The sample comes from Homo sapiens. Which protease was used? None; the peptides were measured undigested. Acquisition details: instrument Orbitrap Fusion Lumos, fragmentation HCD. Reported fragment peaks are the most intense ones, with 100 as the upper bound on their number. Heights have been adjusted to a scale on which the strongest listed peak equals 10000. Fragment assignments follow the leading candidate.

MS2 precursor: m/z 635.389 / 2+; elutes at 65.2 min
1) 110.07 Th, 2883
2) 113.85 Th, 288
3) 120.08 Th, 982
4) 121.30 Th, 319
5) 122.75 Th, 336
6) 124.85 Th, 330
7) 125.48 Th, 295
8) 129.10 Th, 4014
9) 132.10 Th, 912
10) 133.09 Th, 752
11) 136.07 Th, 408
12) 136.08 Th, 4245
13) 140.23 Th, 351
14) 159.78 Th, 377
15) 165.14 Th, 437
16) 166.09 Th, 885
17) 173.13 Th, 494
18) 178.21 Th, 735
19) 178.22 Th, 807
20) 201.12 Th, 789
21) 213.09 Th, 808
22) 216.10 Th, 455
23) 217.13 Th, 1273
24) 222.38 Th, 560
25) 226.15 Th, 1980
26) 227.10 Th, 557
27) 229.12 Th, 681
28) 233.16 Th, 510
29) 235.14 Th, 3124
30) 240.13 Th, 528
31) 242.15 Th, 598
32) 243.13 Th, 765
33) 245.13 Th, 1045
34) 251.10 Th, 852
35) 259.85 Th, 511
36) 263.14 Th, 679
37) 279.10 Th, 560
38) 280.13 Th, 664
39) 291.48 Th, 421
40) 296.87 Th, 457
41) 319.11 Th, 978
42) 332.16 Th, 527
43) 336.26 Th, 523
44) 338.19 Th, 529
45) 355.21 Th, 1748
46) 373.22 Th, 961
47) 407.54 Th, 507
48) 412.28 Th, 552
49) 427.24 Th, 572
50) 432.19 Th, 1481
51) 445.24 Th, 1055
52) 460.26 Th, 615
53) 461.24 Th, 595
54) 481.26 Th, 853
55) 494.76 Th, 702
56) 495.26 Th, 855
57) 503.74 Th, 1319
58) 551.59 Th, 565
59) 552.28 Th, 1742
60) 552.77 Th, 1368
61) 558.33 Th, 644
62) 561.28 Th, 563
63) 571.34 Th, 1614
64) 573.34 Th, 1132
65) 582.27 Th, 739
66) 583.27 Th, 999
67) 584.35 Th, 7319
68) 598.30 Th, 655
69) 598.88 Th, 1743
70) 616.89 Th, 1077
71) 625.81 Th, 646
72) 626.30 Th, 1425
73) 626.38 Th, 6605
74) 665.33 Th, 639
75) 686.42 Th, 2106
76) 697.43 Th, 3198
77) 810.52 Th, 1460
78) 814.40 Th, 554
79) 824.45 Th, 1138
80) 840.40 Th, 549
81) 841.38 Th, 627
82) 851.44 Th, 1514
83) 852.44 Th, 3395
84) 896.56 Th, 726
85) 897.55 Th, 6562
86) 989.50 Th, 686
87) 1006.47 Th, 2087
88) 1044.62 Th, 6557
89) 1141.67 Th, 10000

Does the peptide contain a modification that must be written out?
No, there is none to report.

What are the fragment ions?
584.35 [y(5)+], 697.43 [y(6)+ +L], 810.52 [y(7)+ +L], 897.55 [y(8)+ +S], 1044.62 [y(9)+ +F], 1141.67 [y(10)+ +P], 571.34 [y(10)++], 226.15 [b(2)+ +KP], 373.22 [b(3)+ +F], 460.26 [b(4)+ +S], 573.34 [b(5)+ +L], 686.42 [b(6)+ +L], 896.56 [b(8)+ +PL], 355.21 [b(3)-H2O+], 626.38 [precursor-H2O++], 173.13 [int(SL-CO)], 201.12 [int(SL)], 217.13 [int(PF-CO)], 245.13 [int(PF)], 332.16 [int(PFS)], 445.24 [int(PFSL)], 558.33 [int(PFSLL)], 120.08 [imm F]

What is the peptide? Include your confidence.
KPFSLLPLRQA - 99%

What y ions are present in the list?
y5, y6, y7, y8, y9 and y10.

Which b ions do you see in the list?
b2, b3, b4, b5, b6 and b8.

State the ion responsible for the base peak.
m/z: 1141.67 | Ion: y(10)+ | Description: the last 10 residues (PFSLLPLRQA), charge 1+

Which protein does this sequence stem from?
Antiviral innate immune response effector IFIT1 (IFIT1, P09914), residues 199 to 209.